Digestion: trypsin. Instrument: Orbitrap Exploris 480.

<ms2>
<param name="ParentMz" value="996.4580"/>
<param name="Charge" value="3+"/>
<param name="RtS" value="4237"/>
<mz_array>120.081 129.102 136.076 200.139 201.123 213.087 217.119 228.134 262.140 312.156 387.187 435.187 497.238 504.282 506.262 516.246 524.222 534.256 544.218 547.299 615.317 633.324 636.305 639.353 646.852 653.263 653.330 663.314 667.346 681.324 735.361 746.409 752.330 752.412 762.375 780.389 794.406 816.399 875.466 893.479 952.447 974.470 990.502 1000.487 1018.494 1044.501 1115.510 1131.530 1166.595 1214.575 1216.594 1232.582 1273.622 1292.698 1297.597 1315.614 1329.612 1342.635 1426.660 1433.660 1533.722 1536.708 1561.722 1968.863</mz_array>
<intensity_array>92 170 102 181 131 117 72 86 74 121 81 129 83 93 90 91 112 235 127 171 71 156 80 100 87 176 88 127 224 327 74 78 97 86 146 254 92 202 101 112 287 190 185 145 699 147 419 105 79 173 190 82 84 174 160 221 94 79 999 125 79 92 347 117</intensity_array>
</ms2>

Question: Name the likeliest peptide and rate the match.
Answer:
1. NIYRPGDTTPTGC(cam)QPDVYSLVEMMDK | 99%

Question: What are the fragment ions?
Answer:
262.140: y2
524.222: y4
653.263: y5
752.330: y6
952.447: y8
1115.510: y9
1214.575: y10
1329.612: y11
1426.660: y12
228.134: b2
547.299: b4
816.399: b7
1018.494: b9
1216.594: b11
1273.622: b12
1433.660: b13
1232.582: b22^2
129.102: y1-H2O
1536.708: y13-H2O
1000.487: b9-H2O
200.139: a2
990.502: a9
201.123: int SL
213.087: int PD
312.156: int PDV
544.218: int PTGC(cam)Q
136.076: Imm-Y

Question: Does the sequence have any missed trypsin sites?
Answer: Zero missed sites.

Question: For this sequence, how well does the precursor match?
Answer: m/z calculated: 996.4576. Resulting error: +0.4 ppm.